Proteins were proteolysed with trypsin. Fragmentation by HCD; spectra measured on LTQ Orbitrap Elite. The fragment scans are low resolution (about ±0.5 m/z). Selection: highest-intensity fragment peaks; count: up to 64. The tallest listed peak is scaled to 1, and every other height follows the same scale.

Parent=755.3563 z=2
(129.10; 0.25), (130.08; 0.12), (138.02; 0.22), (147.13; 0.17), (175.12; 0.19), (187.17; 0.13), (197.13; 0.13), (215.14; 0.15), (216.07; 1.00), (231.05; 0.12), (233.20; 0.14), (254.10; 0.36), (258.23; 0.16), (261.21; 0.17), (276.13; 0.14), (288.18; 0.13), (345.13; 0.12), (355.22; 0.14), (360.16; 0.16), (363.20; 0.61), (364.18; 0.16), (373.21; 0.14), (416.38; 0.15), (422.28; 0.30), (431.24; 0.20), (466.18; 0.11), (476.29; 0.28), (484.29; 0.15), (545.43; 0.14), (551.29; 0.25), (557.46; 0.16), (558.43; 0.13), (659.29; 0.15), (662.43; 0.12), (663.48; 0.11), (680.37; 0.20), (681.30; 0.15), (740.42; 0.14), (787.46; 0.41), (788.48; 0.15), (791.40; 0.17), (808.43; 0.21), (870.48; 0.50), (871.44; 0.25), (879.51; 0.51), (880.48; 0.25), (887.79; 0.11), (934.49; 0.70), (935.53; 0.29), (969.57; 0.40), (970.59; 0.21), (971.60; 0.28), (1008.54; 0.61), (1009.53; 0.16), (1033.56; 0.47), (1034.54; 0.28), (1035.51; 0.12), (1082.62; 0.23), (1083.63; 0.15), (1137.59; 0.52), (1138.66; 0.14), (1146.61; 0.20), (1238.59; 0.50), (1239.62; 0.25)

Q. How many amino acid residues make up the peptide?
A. A total of 13 residues.

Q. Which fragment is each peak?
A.
mz,ion
147.13,y(1) +K
422.28,y(3) +FQ
551.29,y(4) +E
680.37,y(5) +E
808.43,y(6) +Q
879.51,y(7) +A
1008.54,y(8) +E
1137.59,y(9) +E
1238.59,y(10) +T
373.21,b(4)
258.23,y(2)-17
791.40,y(6)-17
254.10,b(3)-18
355.22,b(4)-18
484.29,b(5)-18
880.48,y(7) 13C
1009.53,y(8) 13C
1138.66,y(9) 13C
1239.62,y(10) 13C

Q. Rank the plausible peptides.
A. GTLTEEAQEEFQK
Confidence in the match: confident, 99%

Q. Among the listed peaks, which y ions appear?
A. y1, y3, y4, y5, y6, y7, y8, y9 and y10.

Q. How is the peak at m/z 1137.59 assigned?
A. At m/z 1137.59: y(9), corresponding to the last 9 residues (EEAQEEFQK), charge 1+.

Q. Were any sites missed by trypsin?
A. No site was missed.